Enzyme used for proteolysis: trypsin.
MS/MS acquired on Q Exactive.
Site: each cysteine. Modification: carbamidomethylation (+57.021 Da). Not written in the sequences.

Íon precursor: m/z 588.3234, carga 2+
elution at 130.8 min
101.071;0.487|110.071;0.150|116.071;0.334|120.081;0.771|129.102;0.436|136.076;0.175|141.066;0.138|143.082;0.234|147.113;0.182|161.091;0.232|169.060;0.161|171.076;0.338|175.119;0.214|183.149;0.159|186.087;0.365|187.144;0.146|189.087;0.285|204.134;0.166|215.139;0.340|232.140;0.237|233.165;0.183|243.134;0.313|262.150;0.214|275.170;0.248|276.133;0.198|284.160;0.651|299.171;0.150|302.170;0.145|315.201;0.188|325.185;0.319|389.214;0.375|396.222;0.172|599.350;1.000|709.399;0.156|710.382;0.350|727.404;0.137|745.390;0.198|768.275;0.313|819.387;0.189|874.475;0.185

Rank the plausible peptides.
* STLFQPLNAGK	very strong

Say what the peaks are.
- 101.071: immonium Q
- 120.081: immonium F
- 129.102: y1-H2O+
- 147.113: y1+
- 161.091: a2+
- 171.076: b2-H2O+
- 186.087: internal-NA
- 187.144: internal-TL-CO
- 189.087: b2+
- 204.134: y2+
- 215.139: internal-TL
- 275.170: y3+
- 276.133: internal-FQ
- 284.160: b3-H2O+
- 299.171: internal-LNA
- 302.170: b3+
- 325.185: internal-PLN
- 389.214: y4+
- 396.222: internal-PLNA
- 599.350: y6+
- 710.382: y7-NH3+
- 727.404: y7+
- 874.475: y8+

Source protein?
Oxidoreductase, FAD/FMN dependent (L490_1540, A0ABR4R986), residues 2 to 12.

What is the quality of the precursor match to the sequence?
Theoretical m/z = 588.3246, thus error = -2.0 ppm.

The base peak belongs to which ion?
The peak at m/z 599.350 belongs to y6+, i.e. the last 6 residues (PLNAGK), charge 1+.